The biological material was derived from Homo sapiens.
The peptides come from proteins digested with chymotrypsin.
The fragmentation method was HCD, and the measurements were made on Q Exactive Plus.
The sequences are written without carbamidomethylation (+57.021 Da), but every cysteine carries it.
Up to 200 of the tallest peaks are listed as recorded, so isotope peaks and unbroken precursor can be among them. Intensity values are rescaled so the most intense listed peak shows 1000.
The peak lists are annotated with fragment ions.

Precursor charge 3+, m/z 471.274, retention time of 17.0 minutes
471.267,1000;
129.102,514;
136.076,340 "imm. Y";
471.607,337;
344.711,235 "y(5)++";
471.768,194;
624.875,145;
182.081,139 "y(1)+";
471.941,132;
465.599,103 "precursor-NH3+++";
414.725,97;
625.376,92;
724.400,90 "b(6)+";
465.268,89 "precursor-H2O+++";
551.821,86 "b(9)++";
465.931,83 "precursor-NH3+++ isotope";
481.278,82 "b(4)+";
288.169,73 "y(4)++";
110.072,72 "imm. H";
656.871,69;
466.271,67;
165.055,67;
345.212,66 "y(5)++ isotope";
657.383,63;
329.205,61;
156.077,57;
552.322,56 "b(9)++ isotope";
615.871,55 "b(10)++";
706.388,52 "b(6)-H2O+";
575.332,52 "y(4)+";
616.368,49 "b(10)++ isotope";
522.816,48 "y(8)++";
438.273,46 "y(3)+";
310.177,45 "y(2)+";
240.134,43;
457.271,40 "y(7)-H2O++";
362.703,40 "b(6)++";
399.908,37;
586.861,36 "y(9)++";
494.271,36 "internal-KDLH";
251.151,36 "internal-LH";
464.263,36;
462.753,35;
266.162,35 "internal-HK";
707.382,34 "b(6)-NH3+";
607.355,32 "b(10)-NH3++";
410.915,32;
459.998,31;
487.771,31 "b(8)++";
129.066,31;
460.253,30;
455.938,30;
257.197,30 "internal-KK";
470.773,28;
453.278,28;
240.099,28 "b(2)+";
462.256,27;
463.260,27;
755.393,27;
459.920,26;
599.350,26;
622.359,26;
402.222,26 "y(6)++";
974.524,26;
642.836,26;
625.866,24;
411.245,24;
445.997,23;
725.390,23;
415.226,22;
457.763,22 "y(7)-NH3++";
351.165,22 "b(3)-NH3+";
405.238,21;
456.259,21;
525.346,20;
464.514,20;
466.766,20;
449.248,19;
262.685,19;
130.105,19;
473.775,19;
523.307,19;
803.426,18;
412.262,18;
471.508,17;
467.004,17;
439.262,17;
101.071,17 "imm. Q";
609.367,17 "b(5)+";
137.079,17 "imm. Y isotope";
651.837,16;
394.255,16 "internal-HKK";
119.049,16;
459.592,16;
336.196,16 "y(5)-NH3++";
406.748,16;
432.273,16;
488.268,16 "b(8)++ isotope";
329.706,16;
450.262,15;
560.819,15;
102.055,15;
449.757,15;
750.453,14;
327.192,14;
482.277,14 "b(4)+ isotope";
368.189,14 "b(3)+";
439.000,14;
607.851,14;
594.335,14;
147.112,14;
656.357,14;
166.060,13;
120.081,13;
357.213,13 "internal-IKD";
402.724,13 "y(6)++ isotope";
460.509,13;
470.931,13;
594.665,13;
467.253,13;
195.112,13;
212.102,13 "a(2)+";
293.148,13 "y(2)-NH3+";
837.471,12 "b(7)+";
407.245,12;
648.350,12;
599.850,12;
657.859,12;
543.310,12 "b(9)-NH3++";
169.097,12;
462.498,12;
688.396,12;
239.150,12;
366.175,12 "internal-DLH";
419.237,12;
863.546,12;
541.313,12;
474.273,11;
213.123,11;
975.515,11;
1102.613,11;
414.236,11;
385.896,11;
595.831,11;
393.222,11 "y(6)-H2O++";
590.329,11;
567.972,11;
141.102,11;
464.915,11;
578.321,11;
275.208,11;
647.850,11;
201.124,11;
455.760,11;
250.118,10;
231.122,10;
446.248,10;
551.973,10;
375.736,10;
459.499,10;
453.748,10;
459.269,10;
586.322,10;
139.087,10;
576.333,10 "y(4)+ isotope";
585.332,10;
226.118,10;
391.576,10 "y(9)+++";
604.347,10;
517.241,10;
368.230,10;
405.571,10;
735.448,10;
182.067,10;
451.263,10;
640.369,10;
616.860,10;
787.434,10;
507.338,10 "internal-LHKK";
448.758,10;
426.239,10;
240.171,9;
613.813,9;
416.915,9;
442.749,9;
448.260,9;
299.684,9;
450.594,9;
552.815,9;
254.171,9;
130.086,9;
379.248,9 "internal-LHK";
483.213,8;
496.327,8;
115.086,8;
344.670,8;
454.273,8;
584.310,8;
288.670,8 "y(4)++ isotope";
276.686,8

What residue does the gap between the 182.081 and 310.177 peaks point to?
Gap: 128.096 | Match: lysine (K) | Residue mass: 128.095

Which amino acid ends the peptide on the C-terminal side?
Y = tyrosine.

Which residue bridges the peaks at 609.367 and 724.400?
That is a gap of 115.033, so it matches aspartate (D) (residue mass 115.027).

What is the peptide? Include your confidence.
(pyro)-QQKIKDLHKKY (firm, 99%)